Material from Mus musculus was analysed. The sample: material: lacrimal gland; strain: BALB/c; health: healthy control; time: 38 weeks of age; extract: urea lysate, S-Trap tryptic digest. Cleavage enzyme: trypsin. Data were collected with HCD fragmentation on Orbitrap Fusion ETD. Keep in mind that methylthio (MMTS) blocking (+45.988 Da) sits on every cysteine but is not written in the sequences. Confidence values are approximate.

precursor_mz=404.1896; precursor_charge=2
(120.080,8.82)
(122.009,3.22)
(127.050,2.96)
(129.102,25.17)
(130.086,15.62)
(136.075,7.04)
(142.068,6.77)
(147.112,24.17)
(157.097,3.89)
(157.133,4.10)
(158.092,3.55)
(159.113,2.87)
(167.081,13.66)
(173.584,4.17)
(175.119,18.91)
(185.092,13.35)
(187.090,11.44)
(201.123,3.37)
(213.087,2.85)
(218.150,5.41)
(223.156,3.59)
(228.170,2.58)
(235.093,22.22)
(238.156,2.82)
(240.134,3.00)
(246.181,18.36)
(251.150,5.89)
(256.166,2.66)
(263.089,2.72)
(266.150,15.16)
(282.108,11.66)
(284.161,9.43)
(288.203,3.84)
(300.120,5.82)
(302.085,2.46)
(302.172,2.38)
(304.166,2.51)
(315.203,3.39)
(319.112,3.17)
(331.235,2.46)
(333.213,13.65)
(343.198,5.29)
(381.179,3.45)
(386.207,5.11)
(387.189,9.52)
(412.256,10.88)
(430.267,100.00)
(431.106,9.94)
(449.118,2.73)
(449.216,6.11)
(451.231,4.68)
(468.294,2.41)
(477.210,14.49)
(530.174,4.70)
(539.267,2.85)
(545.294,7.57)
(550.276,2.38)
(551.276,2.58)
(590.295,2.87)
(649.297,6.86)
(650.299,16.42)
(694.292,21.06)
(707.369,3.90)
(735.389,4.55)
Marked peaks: 147.112 [y1+ +K]; 246.181 [y2+ +V]; 333.213 [y3+ +S]; 430.267 [y4+ +P]; 545.294 [y5+ +D]; 694.292 [y6+ +C]; 263.089 [b2+ +LC]; 129.102 [y1-H2O+]; 130.086 [y1-NH3+]; 228.170 [y2-H2O+]; 315.203 [y3-H2O+]; 412.256 [y4-H2O+]; 235.093 [a2+]; 157.097 [PS-CO internal]; 167.081 [PS-H2O internal]; 185.092 [PS internal]; 213.087 [DP internal]; 266.150 [PSV-H2O internal]; 282.108 [DPS-H2O internal]; 284.161 [PSV internal]; 300.120 [DPS internal]; 449.118 [CDPS internal]
Putative peptide: LCDPSVK - near certain, 98%
Mods: only the fixed ones
Elemental formula: C33H58N8O11S2
Share of listed intensity explained: 61%
Backbone bonds with an ion: 6 of 6
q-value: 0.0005
Order not fixed by the main ion series: none